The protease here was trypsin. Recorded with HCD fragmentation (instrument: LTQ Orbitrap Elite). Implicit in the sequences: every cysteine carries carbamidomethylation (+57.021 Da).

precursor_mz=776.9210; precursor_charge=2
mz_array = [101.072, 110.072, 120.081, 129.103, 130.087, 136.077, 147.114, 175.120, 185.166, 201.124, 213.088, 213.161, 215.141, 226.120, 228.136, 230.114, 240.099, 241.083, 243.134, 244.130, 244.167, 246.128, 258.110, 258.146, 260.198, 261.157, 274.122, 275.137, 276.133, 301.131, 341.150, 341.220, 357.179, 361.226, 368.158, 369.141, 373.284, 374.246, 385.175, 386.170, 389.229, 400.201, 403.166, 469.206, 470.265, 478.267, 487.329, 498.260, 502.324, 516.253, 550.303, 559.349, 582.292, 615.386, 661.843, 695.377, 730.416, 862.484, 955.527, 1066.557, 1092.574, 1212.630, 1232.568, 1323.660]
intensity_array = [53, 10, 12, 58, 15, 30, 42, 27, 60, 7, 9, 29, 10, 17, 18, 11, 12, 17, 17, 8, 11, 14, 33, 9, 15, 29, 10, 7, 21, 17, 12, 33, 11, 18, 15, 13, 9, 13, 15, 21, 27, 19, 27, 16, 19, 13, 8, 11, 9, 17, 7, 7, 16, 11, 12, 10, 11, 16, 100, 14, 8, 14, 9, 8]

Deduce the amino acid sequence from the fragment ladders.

From precursor m/z 776.9210 and charge 2+, the neutral mass comes to 1551.827 Da.

y ladder from the C-terminus, baseline water + proton = 19.018:
y1 147.114: +128.096 = K
y2 261.157: +114.043 = N
y3 374.246: +113.089 = L/I
y4 487.329: +113.083 = L/I
y5 615.386: +128.057 = Q
y6 730.416: +115.030 = D
y8 955.527: +225.111 = perhaps P + Q (order unknown)
y10 1212.630: +257.103 = perhaps A + W, or C(+57.02) + P, or E + Q (order unknown)
Going from the last y ion to the whole peptide (MH+): 340.20 = a stretch that the mass alone does not identify

The b ladder begins at 1.007 (a proton) and is read from the N-terminus:
b2 213.161: +212.154 = perhaps L/I + V (order unknown)
b3 341.220: +128.059 = Q
b4 470.265: +129.045 = E
b6 695.377: +225.112 = perhaps P + Q (order unknown)

b 470.265 plus y 955.527 differs from the neutral mass plus two protons by 128.05 = Q
b 695.377 plus y 955.527 differs from the neutral mass plus two protons by 97.06 = P
b 695.377 plus y 730.416 differs from the neutral mass plus two protons by 128.05 = Q

Sequence with mass gaps: (212.154 Da)QEQPQDQLLNK. Mass does not tell L from I, so L stands for either.

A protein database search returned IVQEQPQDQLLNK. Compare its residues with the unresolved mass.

IV accounts for the 212.154 gap (calc. 212.152).
The peptide's calculated mass is 1551.826 Da.

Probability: 99%
Explained peaks:
ion	m/z
y1	147.114
y2	261.157
y3	374.246
y4	487.329
y5	615.386
y6	730.416
y8	955.527
y8^2	478.267
y10	1212.630
b2	213.161
b3	341.220
b4	470.265
b6	695.377
y1-H2O	129.103
y1-NH3	130.087
y2-NH3	244.130
y9-NH3	1066.557
y11-NH3	1323.660
y11-H2O^2	661.843
a2	185.166
int. PQD	341.150
int. VQE	357.179
int. QEQ-H2O	368.158
int. QEQ	386.170
int. QPQD	469.206
int. PQDQL	582.292
immonium Q	101.072